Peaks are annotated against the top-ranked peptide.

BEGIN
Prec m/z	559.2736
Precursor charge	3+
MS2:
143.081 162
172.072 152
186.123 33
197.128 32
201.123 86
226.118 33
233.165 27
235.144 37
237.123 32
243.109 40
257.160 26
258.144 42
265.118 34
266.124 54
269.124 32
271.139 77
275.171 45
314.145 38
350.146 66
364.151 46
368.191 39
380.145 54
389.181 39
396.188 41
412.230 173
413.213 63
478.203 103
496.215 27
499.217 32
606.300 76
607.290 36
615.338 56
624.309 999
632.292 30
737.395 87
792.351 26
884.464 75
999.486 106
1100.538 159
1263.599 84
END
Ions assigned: 275.171 [y_2+], 412.230 [y_3+], 624.309 [y_5+], 737.395 [y_6+], 884.464 [y_7+], 999.486 [y_8+], 1100.538 [y_9+], 1263.599 [y_10+], 143.081 [b_2+], 314.145 [b_4+], 413.213 [b_5+], 792.351 [b_8+], 257.160 [y_2-H2O+], 258.144 [y_2-NH3+], 606.300 [y_5-H2O+], 607.290 [y_5-NH3+], 396.188 [b_5-NH3+], 172.072 [internal GN], 237.123 [internal YT-CO], 243.109 [internal AGN], 265.118 [internal YT], 266.124 [internal HQ], 271.139 [internal GNV], 350.146 [internal PDH], 364.151 [internal TDF], 380.145 [internal YTD], 478.203 [internal PDHQ]
First choice: AAGNVYTDFIPDHQK
ID confidence: very strong, 99%
Other contenders: n/a
Explained intensity: 85%
Backbone bonds with an ion: 10 of 14
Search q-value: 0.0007
Protein: Methylcrotonoyl-CoA carboxylase subunit alpha, mitochondrial (mccc-1, O45430)
Organism: Caenorhabditis elegans
Peptide ends: one end was not made by the enzyme

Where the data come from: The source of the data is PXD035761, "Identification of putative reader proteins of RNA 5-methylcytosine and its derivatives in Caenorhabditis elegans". In terms of species, the sample is from Caenorhabditis elegans. The protease used was trypsin. Spectra were acquired on Q Exactive. These are deconvoluted peaks, so an ion of higher charge, the precursor included, can appear at its 1+ m/z.